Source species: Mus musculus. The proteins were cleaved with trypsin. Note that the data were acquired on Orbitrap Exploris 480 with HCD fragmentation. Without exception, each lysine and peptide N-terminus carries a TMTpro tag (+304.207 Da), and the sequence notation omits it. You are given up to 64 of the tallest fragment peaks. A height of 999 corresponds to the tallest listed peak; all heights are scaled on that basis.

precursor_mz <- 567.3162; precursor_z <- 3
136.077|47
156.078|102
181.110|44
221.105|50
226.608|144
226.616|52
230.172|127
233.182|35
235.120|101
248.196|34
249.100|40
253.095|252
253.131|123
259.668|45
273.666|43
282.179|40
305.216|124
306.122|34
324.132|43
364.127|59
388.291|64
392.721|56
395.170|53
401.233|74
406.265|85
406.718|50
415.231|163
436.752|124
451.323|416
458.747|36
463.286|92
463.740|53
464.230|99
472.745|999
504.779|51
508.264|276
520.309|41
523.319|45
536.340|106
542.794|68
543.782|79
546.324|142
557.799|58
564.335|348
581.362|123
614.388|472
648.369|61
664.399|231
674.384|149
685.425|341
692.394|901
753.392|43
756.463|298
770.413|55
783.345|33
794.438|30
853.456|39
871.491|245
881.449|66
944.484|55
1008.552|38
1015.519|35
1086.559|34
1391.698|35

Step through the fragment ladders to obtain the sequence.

Neutral mass 1698.927 Da (precursor m/z 567.3162, 3+).

Beginning at water plus a proton (19.018), read the y ions from the C-terminus:
y1 451.323: +432.305 = K(+304.21)
y2 614.388: +163.065 = Y
y3 685.425: +71.037 = A
y4 756.463: +71.038 = A
y5 871.491: +115.028 = D
y6 1008.552: +137.061 = H
MH+ minus the last y ion: 691.38 = a gap of unknown composition

b fragments, read from the N-terminus, starting with one proton (1.007):
b1 406.265: +405.258 = T with the terminal +304.21
b2 463.286: +57.021 = G
b3 564.335: +101.049 = T
b4 692.394: +128.059 = Q
b6 944.484: +252.090 = tentatively D + H, order unknown
b7 1015.519: +71.035 = A
b8 1086.559: +71.040 = A
Gap between the last b ion and the whole peptide (MH+, less water): 595.36 = tentatively K(+304.21) + Y, order unknown

Assigned peptide TGTQHDAAYK, theoretical mass 1698.919 Da.

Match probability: 0.99
Explained peaks:
136.077  immonium Y
253.095  internal-HD
305.216  tag ion
324.132  internal-HDA
395.170  internal-HDAA
406.265  b1
406.718  b5-NH3++
415.231  b5++
451.323  y1
463.286  b2
463.740  b6-H2O++
464.230  b6-NH3++
472.745  b6++
504.779  y6++
508.264  b7++
536.340  a3
543.782  b8++
546.324  b3-H2O
564.335  b3
614.388  y2
664.399  a4
674.384  b4-H2O
685.425  y3
692.394  b4
756.463  y4
871.491  y5
944.484  b6
1008.552  y6
1015.519  b7
1086.559  b8